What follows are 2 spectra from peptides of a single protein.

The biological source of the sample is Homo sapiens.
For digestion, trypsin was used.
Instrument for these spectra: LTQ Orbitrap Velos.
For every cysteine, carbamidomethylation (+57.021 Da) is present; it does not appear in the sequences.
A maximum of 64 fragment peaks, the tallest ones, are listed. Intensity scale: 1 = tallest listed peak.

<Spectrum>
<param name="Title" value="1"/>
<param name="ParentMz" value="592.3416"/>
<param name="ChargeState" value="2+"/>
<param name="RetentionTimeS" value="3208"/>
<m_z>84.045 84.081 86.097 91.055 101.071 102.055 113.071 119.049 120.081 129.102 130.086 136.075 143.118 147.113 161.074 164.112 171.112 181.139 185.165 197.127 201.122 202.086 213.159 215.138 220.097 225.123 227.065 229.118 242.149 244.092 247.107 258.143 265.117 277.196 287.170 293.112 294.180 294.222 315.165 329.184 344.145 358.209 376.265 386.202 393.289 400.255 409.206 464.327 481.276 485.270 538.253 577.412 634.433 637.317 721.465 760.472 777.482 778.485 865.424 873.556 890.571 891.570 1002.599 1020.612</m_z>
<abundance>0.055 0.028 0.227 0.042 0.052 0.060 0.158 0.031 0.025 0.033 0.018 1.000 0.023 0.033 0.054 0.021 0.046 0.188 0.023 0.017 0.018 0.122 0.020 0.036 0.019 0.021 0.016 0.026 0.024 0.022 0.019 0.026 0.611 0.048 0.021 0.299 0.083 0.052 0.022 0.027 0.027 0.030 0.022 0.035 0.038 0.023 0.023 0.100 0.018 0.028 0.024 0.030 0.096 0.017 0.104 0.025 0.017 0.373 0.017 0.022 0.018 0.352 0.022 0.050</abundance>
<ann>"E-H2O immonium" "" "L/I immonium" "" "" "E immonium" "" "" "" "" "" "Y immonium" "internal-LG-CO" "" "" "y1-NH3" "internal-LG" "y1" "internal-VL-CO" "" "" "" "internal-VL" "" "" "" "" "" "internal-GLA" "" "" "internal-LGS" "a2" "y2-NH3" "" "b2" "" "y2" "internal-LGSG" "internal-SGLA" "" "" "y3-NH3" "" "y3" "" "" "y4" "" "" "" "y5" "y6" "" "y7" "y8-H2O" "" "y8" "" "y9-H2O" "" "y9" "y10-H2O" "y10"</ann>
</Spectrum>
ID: YELGSGLAVLR[+6.0201] (99%)

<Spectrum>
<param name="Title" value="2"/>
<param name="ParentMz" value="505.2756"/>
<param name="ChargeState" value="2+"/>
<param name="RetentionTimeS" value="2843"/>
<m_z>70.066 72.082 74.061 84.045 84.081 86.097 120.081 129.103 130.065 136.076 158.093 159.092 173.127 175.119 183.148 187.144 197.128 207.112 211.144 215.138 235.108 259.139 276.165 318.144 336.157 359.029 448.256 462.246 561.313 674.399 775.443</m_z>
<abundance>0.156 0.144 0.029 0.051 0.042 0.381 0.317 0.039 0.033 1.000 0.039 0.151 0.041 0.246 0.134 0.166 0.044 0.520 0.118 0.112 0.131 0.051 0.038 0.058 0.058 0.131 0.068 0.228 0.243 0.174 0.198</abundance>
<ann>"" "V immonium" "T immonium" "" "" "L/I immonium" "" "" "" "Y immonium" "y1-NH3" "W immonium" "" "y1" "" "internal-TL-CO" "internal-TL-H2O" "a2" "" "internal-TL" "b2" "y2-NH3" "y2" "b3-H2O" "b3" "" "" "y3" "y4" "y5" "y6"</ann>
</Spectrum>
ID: AYTLVWTR (99%)

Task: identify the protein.
Basement membrane-specific heparan sulfate proteoglycan core protein (HSPG2, P98160).